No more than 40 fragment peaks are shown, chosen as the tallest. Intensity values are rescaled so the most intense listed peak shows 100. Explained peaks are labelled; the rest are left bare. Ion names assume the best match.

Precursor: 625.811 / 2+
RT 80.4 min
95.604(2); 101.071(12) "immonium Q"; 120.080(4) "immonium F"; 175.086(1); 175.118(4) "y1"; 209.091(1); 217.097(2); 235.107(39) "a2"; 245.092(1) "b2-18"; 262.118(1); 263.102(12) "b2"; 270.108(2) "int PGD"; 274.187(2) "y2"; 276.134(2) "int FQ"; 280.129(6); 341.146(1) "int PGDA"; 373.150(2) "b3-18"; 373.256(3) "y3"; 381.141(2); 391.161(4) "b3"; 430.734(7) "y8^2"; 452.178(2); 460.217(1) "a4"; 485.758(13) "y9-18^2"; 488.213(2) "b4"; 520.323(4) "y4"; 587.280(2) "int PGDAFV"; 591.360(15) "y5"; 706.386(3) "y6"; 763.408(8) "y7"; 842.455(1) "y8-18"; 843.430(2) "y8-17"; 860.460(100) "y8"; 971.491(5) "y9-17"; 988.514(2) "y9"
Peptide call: DFQPGDAFVVR, near certain, 99%
Modified residues: none
Calculated monoisotopic mass: 1249.6091 Da
Neutral mass: 1249.607 Da

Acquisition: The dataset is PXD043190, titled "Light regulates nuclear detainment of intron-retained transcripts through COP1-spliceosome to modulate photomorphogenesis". Sample source (organism): Arabidopsis thaliana. Experimental condition: genotype: DCS2 overexpression (YFP tag); treatment: immunoprecipitation bait DCS2 (YFP tag). The proteins underwent trypsin digestion. Precursors were fragmented using HCD; instrument: Orbitrap Fusion.